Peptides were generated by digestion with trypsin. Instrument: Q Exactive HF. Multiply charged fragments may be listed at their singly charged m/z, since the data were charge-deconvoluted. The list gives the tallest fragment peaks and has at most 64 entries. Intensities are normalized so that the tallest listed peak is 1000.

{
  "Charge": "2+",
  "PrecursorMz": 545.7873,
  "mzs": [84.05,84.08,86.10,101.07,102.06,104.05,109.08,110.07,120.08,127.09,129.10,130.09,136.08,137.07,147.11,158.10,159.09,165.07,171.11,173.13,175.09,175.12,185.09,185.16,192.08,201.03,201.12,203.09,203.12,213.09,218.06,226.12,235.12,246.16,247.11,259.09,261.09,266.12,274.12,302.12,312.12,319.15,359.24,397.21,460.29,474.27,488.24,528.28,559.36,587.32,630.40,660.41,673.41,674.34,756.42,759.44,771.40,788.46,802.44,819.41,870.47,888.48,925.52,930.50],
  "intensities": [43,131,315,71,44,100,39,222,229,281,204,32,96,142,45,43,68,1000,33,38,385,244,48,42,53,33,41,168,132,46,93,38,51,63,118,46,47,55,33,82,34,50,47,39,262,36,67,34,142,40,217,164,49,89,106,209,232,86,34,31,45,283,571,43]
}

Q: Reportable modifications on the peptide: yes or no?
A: Negative.

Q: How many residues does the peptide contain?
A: 10 residues.

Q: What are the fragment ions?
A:
  175.12 y1 +R
  246.16 y2 +A
  359.24 y3 +L
  460.29 y4 +T
  559.36 y5 +V
  630.40 y6 +A
  759.44 y7 +E
  888.48 y8 +E
  203.09 b2 +AM
  870.47 y8-H2O
  175.09 a2
  84.05 E-H2O immonium
  86.10 L/I immonium
  102.06 E immonium
  104.05 M immonium

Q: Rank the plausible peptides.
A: AMEEAVTLAR 90%

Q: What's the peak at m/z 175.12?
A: m/z 175.12 corresponds to y1, i.e. the last residue (R), charge 1+.

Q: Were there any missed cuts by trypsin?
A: The peptide contains none.